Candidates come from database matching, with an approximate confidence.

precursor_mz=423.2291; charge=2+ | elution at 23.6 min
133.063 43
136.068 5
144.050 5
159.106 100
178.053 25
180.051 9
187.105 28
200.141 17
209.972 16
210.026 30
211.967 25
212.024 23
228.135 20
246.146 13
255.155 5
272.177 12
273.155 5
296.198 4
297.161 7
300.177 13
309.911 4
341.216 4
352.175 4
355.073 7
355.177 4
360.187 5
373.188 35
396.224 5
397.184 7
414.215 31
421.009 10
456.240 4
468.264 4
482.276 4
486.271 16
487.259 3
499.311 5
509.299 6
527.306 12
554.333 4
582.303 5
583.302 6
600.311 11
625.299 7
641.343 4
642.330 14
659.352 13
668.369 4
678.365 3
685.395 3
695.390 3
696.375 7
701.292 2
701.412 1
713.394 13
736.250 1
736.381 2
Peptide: SVWLNLN, firm
PTMs: none
Calculated monoisotopic mass: 844.4443 Da
Explained intensity: 40%
Backbone bonds with an ion: 5 of 6
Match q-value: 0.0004
Residues the ladder does not order: S1-V2
Peak assignments: y1 (133.063), y2 (246.146), y3 (360.187), y5 (659.352), b2 (187.105), b3 (373.188), b4 (486.271), b5 (600.311), b6 (713.394), y2-H2O (228.135), y4-NH3 (456.240), y5-NH3 (642.330), b3-H2O (355.177), b4-H2O (468.264), b5-H2O (582.303), b6-H2O (695.390), b6-NH3 (696.375), internal-LNL (341.216), internal-WLN (414.215)

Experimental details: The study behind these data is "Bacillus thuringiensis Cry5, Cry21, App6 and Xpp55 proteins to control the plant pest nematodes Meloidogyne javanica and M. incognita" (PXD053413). The specimen is from Bacillus thuringiensis. The sample was digested using trypsin. Mass spectrometer used: TripleTOF 6600.